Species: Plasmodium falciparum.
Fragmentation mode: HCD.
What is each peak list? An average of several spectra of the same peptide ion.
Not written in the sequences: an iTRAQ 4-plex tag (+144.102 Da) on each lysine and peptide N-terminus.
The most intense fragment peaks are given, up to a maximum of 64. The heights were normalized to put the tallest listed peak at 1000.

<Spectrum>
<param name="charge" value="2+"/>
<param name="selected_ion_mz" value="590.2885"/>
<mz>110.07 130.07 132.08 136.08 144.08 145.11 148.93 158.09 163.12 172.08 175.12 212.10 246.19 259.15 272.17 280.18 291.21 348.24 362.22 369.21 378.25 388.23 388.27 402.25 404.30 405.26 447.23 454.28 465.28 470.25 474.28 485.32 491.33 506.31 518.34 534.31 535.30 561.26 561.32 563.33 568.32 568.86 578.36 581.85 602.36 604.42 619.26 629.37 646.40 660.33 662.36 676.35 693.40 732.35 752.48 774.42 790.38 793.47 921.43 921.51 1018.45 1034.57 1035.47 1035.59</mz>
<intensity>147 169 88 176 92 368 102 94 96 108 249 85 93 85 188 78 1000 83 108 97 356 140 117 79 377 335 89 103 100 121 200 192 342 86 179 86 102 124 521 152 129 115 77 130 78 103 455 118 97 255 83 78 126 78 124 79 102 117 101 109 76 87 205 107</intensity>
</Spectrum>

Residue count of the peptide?
Residues: 8.

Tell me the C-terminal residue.
It is arginine (R).

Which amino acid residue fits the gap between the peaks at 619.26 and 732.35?
The residue mass of leucine or isoleucine (L/I) is 113.08, which matches the gap of 113.09.

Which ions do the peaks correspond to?
175.12: y1, 561.32: y4, 676.35: y5, 790.38: y6, 921.43: y7, 259.15: b1, 619.26: b4, 732.35: b5, 158.09: y1-NH3, 145.11: whole tag

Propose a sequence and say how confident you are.
NMNDLWSR
Conf.: 0.99

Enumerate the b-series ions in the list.
b1, b4 and b5.

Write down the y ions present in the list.
y1, y4, y5, y6 and y7.

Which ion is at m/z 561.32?
m/z 561.32, ion y4, the last 4 residues (LWSR), charge 1+.